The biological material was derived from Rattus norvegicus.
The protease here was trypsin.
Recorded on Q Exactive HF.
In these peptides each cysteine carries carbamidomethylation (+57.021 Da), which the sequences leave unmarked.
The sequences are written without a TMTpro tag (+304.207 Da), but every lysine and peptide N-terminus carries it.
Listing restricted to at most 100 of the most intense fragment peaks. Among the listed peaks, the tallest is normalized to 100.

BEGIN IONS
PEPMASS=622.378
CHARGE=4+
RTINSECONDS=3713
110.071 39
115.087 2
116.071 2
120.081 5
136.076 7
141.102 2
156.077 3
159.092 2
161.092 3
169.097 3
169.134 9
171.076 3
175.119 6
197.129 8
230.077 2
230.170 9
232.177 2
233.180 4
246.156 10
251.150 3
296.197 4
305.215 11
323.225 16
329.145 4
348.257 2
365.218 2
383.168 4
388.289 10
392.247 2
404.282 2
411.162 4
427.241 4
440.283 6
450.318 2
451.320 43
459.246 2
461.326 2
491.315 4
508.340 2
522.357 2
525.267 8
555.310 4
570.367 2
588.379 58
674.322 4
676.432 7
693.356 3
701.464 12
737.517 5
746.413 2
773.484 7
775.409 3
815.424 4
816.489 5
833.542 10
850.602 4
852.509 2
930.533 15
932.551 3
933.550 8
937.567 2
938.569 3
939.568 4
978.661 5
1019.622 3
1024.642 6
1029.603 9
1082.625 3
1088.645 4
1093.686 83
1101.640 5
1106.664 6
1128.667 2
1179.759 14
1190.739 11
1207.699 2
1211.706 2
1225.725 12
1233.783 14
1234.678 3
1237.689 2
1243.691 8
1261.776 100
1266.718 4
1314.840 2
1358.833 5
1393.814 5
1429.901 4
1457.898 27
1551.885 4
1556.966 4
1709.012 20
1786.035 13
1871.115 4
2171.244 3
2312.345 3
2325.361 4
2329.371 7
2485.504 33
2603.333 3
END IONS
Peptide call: KLAGDPAPVVNDIHK
ID confidence: 99%
Chemical formula: C94[13C]21H191N23[15N]6O30
Explained intensity: 62%
Cleavages seen: 14 of 14
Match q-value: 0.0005
Neutral mass: 2485.483 Da
Specificity: one end was not made by the enzyme
Order not shown by the fragments: none
Explained peaks:
| m/z | ion |
|---|---|
| 110.071 | imm H |
| 141.102 | int PA-28 |
| 169.097 | int PA |
| 169.134 | int PV-28 |
| 197.129 | int PV |
| 230.077 | int ND |
| 251.150 | int IH |
| 296.197 | int PVV |
| 305.215 | intact tag |
| 329.145 | int VND |
| 365.218 | int PAPV |
| 451.320 | y(1) |
| 461.326 | b(3)^2+ |
| 525.267 | int PVVND |
| 570.367 | y(2)-18 |
| 588.379 | y(2) |
| 701.464 | y(3) |
| 737.517 | b(1) |
| 746.413 | y(11)-17^2+ |
| 816.489 | y(4) |
| 850.602 | b(2) |
| 930.533 | y(5) |
| 978.661 | b(4) |
| 1029.603 | y(6) |
| 1093.686 | b(5) |
| 1128.667 | y(7) |
| 1190.739 | b(6) |
| 1225.725 | y(8) |
| 1233.783 | a(7) |
| 1261.776 | b(7) |
| 1358.833 | b(8) |
| 1393.814 | y(10) |
| 1429.901 | a(9) |
| 1457.898 | b(9) |
| 1556.966 | b(10) |
| 1786.035 | b(12) |